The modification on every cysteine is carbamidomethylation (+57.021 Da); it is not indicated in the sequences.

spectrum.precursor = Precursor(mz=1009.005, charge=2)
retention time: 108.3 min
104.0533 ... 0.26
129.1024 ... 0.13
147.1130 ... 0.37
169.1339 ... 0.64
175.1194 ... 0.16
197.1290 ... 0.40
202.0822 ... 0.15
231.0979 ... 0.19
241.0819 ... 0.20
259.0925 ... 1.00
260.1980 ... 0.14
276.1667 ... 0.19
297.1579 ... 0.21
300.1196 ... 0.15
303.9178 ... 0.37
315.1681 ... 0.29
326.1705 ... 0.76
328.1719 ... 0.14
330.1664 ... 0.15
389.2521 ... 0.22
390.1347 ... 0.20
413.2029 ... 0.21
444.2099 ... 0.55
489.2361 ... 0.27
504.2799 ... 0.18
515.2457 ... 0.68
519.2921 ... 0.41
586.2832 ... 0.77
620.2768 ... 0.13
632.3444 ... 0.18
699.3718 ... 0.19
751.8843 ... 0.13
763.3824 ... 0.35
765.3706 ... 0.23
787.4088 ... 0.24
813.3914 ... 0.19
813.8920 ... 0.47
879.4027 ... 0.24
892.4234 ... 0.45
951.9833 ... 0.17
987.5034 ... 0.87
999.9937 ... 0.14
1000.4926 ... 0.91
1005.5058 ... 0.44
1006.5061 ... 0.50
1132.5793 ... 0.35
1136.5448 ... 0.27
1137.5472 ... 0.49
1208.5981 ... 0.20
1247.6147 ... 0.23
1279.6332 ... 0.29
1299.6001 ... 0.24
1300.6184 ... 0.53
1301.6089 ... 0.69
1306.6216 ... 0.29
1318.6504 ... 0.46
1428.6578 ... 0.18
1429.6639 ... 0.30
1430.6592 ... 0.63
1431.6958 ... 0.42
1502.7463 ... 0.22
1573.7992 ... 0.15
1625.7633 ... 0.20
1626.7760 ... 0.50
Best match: (+43.01)-ASLEAAIADAEQRGEMAIK (fairly high, 85%)
Mods: carbamylation on the N-terminus | Molecular formula: C83H141N25O31S | Monoisotopic mass: 2015.9946 Da | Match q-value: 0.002 | From protein: Keratin, type II cytoskeletal 8 (Krt8, P11679) | Protein positions: 335-353 | Taxon: Mus musculus | Stretches of unproven order: A10-A17
Marked peaks: y1 = 147.1130, y2 = 260.1980, y10 = 1132.5793, y11 = 1247.6147, y12 = 1318.6504, y14 = 1502.7463, y14^2+ = 751.8843, y15 = 1573.7992, y15^2+ = 787.4088, y18^2+ = 951.9833, b2 = 202.0822, b3 = 315.1681, b4 = 444.2099, b5 = 515.2457, b6 = 586.2832, b7 = 699.3718, b17^2+ = 879.4027, y1-H2O = 129.1024, y12-H2O = 1300.6184, y12-NH3 = 1301.6089, b3-H2O = 297.1579, prec-H2O^2+ = 999.9937, prec-NH3^2+ = 1000.4926, internal SLE = 330.1664, imm. M = 104.0533

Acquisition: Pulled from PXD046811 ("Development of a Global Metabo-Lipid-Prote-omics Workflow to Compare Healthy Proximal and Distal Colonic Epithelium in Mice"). In terms of species, the sample is from Mus musculus. The sample: genotype: wild type; health: healthy. The proteins had been digested by trypsin. Instrument: Q Exactive HF-X; fragmentation: HCD.